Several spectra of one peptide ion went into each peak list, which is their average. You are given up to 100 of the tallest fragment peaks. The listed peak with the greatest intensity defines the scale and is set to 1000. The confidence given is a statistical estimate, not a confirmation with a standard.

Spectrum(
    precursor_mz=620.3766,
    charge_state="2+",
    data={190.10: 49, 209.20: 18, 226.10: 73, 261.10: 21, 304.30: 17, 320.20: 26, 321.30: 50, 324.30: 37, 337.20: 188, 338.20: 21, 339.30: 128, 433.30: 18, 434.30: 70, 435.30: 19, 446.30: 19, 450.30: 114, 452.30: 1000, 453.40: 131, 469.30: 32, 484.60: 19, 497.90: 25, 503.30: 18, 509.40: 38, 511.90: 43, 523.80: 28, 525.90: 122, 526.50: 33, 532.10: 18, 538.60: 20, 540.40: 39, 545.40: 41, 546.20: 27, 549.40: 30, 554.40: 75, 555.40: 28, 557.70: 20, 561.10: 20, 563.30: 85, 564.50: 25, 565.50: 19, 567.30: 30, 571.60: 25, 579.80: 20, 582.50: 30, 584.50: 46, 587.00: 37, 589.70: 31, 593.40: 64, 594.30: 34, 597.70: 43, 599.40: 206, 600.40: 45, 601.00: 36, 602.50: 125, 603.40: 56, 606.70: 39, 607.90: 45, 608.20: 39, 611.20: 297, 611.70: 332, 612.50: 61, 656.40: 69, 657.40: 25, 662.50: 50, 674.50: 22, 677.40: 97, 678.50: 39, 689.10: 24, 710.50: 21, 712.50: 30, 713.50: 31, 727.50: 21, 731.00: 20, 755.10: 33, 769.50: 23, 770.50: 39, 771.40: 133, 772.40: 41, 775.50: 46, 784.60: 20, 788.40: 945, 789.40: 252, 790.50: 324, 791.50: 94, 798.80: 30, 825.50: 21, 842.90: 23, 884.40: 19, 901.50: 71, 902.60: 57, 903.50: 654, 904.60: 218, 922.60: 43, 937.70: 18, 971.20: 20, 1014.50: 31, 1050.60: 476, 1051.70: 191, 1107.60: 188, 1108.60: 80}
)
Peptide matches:
- KPLLPQILFGN | secure
Mods: none | Elemental formula: C60H98N14O14 | Theoretical neutral mass: 1238.7387 Da | Share of listed intensity explained: 69%
Fragment matches: 190.10 y2, 226.10 b2, 321.30 b3-H2O, 337.20 y3, 339.30 b3, 434.30 b4-H2O, 450.30 y4, 452.30 b4, 453.40 b4 13C, 525.90 b9(2+), 549.40 b5, 563.30 y5, 611.70 precursor-H2O(2+), 677.40 b6, 678.50 b6 13C, 771.40 y7-NH3, 788.40 y7, 789.40 y7 13C, 790.50 b7, 791.50 b7 13C, 901.50 y8, 903.50 b8, 904.60 b8 13C, 1014.50 y9, 1050.60 b9, 1051.70 b9 13C, 1107.60 b10, 1108.60 b10 13C

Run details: Organism: Schizosaccharomyces pombe. Method used for fragmentation: CID. Fragment tolerance: 0.5 m/z.